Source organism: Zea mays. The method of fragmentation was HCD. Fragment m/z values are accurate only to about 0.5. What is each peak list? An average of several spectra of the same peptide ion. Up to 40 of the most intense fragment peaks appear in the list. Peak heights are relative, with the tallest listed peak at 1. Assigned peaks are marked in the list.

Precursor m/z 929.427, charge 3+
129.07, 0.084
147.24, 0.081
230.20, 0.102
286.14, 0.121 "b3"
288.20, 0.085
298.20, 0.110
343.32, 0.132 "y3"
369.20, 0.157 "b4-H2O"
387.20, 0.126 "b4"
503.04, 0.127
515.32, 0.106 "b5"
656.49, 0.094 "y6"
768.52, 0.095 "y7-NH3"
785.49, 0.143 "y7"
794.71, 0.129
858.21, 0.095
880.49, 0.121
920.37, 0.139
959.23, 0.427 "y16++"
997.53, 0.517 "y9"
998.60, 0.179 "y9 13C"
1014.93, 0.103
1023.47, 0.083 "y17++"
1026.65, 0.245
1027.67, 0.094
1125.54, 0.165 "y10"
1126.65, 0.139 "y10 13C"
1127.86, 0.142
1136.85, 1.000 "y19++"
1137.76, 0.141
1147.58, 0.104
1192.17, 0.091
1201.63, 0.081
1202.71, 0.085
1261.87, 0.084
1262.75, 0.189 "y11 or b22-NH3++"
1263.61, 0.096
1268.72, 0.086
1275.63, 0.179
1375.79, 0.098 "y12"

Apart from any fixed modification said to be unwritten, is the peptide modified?
No reportable modification.

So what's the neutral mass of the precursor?
Subtract 1.00728 from the m/z and multiply the result by 3: 2785.259 Da.

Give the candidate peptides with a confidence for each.
1. ADVTQPEEPWEELHQPDEQGQPAR (confident, 99%)

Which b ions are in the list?
b3, b4 and b5.

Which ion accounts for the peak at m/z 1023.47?
mz=1023.47; ion=y17++; description=the last 17 residues (EPWEELHQPDEQGQPAR), charge 2+

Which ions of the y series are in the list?
y3, y6, y7, y9, y10, y12, y16, y17 and y19.